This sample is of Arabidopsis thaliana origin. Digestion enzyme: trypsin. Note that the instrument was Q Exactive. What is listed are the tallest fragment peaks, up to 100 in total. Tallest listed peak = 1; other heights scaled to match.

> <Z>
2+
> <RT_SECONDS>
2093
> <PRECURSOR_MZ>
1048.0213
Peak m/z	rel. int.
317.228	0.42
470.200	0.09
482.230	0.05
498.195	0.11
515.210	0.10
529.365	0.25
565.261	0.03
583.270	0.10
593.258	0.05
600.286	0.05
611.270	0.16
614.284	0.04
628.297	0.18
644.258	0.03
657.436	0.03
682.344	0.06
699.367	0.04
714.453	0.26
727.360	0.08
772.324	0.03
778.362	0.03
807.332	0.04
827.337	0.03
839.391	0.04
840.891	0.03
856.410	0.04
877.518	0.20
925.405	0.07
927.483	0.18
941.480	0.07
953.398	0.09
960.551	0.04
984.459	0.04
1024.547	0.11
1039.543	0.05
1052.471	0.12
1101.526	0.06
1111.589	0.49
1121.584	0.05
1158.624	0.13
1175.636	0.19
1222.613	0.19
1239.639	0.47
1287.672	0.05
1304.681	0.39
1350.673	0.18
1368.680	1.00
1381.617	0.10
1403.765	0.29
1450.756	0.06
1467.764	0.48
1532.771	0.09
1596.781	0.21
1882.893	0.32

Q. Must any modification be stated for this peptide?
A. Yes. Present: oxidation on M11.

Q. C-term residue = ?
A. Lysine (K).

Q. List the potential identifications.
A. VIGDNEVEQSM(ox)YGQLVLGK
Assignment confidence: very high
Alternatives: none found

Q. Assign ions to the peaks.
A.
y5 529.365
y6 657.436
y7 714.453
y8 877.518
y9 1024.547
y10 1111.589
y11 1239.639
y12 1368.680
y13 1467.764
y14 1596.781
y17 1882.893
b6 628.297
b7 727.360
b8 856.410
b9 984.459
b12 1381.617
y9-CH4SO 960.551
y11-NH3 1222.613
y12-CH4SO 1304.681
y12-H2O 1350.673
y13-CH4SO 1403.765
b5-NH3 482.230
b6-NH3 611.270
b8-NH3 839.391
a7 699.367

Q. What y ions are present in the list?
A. y5, y6, y7, y8, y9, y10, y11, y12, y13, y14 and y17.

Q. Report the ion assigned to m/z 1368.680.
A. It is y12 at m/z 1368.680: the last 12 residues (EQSMYGQLVLGK), charge 1+.

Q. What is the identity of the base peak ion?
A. The annotation at m/z 1368.680 is y12, which stands for the last 12 residues (EQSMYGQLVLGK), charge 1+.